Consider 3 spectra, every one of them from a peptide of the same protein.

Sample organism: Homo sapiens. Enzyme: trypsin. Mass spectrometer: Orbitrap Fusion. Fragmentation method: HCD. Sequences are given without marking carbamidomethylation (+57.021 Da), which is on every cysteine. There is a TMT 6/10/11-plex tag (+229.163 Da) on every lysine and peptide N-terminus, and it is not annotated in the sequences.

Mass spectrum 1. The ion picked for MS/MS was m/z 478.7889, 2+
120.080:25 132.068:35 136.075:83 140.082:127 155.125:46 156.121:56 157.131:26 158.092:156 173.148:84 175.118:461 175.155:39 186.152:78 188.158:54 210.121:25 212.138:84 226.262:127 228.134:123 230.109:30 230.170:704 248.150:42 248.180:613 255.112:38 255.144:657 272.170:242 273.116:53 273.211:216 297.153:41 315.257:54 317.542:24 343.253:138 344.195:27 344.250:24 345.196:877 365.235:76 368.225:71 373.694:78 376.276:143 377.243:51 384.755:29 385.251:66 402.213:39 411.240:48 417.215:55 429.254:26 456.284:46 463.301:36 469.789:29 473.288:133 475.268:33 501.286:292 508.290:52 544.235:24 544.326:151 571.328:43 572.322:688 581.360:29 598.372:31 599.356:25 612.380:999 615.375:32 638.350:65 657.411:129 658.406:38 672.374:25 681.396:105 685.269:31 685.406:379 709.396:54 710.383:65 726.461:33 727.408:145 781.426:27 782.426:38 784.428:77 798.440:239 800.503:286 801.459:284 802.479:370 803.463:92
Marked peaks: y6 (612.380) | b1 (345.196) | cleaved tag (230.170) | b4 (572.322) | y2-NH3 (255.144) | y1 (175.118) | b5 (685.406) | y2 (272.170) | y1-NH3 (158.092) | a4 (544.326) | a5 (657.411) | int GGI (228.134) | y3-NH3 (368.225) | y3 (385.251) | b2 (402.213)
Potential peptides:
  DGGILPR: good

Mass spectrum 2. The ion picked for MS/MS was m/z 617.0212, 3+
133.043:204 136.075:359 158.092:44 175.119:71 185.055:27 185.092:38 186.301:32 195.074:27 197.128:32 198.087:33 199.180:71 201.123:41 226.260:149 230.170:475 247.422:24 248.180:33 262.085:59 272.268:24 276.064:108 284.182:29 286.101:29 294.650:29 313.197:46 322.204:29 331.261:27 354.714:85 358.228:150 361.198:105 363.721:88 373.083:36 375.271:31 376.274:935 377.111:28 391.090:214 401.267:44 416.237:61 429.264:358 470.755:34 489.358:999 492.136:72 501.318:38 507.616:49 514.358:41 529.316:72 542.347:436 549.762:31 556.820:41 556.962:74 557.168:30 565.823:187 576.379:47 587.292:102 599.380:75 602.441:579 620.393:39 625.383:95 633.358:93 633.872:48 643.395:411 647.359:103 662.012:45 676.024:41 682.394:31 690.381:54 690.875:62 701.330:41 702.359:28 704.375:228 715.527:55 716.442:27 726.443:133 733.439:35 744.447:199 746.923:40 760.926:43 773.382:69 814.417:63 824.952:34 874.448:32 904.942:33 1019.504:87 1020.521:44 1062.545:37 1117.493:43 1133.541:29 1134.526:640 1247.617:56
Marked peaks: y2 (489.358) | y1 (376.274) | b8 (1134.526) | y3 (602.441) | cleaved tag (230.170) | b3 (542.347) | b4 (643.395) | b2 (429.264) | int CDD (391.090) | imm C(cam) (133.043) | b5 (744.447) | b1 (358.228) | int CD (276.064) | b4-H2O (625.383) | b7 (1019.504) | int TCDD (492.136) | int TC (262.085) | b9 (1247.617) | y4 (715.527) | a2 (401.267) | b8-NH3 (1117.493) | a3 (514.358) | int TCD (377.111)
Potential peptides:
  QALTTCDDILIK: firm

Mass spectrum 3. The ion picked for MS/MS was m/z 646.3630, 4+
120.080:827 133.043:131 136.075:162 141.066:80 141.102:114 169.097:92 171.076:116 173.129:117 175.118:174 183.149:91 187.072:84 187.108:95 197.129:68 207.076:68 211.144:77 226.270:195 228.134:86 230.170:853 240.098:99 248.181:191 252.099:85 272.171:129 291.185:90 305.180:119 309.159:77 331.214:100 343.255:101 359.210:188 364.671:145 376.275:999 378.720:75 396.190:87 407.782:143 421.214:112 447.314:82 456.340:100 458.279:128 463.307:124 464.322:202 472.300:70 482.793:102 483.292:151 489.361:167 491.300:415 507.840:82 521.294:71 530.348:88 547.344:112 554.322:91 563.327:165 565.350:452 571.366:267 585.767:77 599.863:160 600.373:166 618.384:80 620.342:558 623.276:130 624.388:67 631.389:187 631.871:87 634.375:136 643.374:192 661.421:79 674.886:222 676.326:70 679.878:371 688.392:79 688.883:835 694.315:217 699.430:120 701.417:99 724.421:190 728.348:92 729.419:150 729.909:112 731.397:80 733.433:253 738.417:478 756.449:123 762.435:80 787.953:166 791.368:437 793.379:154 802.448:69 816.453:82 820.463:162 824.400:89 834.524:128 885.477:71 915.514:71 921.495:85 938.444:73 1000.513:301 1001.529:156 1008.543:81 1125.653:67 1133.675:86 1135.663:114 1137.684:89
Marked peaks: y1 (376.275) | cleaved tag (230.170) | b8++ (688.883) | y3 (620.342) | b9++ (738.417) | b6++ (565.350) | y2 (491.300) | b8-H2O++ (679.878) | y4 (733.433) | b4++ (464.322) | b10++ (787.953) | y5 (820.463) | b9-H2O++ (729.419) | b3++ (407.782) | imm C(cam) (133.043) | b9-NH3++ (729.909) | y6 (921.495) | b5++ (507.840) | y7 (1008.543) | y5-H2O (802.448)
Potential peptides:
  KNLLSDCSVVSTSLEDK: firm

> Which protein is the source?
Kinesin-like protein KIF20A (KIF20A, O95235).

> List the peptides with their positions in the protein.
KNLLSDCSVVSTSLEDK (37-53), DGGILPR (176-182), QALTTCDDILIK (773-784).

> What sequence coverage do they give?
Coverage by residue: 36 of 890 (4%).